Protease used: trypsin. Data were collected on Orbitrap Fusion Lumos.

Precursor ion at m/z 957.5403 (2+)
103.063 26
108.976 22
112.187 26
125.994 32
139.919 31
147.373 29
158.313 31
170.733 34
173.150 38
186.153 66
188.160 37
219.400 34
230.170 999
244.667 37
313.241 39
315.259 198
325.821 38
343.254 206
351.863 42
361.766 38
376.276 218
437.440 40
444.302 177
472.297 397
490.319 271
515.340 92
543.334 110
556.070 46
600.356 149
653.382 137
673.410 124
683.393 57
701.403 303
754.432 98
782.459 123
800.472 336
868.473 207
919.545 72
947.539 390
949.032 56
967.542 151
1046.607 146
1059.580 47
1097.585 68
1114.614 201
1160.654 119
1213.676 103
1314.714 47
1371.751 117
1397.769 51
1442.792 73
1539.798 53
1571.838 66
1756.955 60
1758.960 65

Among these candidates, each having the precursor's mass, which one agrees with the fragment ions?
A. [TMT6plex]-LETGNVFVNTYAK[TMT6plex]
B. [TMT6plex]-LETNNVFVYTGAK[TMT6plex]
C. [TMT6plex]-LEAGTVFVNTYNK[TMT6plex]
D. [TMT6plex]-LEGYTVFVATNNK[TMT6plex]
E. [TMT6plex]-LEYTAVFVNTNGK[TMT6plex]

It is C, [TMT6plex]-LEAGTVFVNTYNK[TMT6plex].

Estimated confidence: confident
Peaks accounted for:
  230.170 tag ion
  472.297 b2
  947.539 b7
  800.472 b6
  701.403 b5
  490.319 y2
  376.276 y1
  868.473 y5
  343.254 b1
  1114.614 y7
  315.259 a1
  444.302 a2
  967.542 y6
  600.356 b4
  1046.607 b8
  653.382 y3
  673.410 a5
  782.459 b6-H2O
  1160.654 b9
  1371.751 y10
  543.334 b3
  1213.676 y8
  754.432 y4
  515.340 a3
  1442.792 y11
  919.545 a7
  1097.585 y7-NH3
  1571.838 y12
  683.393 b5-H2O
  949.032 prec-NH3++